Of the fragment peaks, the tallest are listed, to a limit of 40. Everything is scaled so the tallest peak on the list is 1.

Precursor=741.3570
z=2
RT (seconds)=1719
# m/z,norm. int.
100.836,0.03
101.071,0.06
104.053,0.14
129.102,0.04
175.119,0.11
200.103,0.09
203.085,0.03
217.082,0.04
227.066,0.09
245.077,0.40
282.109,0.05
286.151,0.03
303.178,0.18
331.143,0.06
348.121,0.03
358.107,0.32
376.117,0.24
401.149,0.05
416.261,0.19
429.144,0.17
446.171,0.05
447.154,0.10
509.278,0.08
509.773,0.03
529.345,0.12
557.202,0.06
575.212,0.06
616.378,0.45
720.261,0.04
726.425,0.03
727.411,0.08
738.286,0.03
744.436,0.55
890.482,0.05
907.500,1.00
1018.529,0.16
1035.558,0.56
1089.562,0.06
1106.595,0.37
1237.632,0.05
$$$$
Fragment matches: imm. Q 101.071; imm. M 104.053; y1 175.119; int. AQ 200.103; int. MA 203.085; a2 217.082; b2-18 227.066; b2 245.077; y2-17 286.151; y2 303.178; int. MAQ 331.143; a3 348.121; b3-18 358.107; b3 376.117; y3 416.261; b4-18 429.144; int. DMAQ 446.171; b4 447.154; y8-18^2+ 509.278; y8-17^2+ 509.773; y4 529.345; b5-18 557.202; b5 575.212; y5 616.378; b6-18 720.261; y6-18 726.425; y6-17 727.411; y6 744.436; y7-17 890.482; y7 907.500; y8-17 1018.529; y8 1035.558; y9-17 1089.562; y9 1106.595; y10 1237.632
Suggested sequence: EDMAQYQSLIQR
Probability: 0.99
Modifications: none
Share of listed intensity explained: 97%
Bond coverage: 10 of 11
Source protein: Small ribosomal subunit protein uS15 (rpsO, B2UNB0)
Residues: 68-79
Taxon: Akkermansia muciniphila
Neutral mass: 1480.699 Da

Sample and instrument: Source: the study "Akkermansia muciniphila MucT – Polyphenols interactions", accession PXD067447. Organism(s): Akkermansia muciniphila ATCC BAA-835. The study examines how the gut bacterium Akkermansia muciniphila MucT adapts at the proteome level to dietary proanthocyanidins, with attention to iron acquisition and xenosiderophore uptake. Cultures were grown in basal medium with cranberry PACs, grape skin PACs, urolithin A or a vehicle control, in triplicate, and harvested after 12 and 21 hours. Proteins were proteolysed with trypsin. Run on Orbitrap Exploris 480, fragmented with HCD.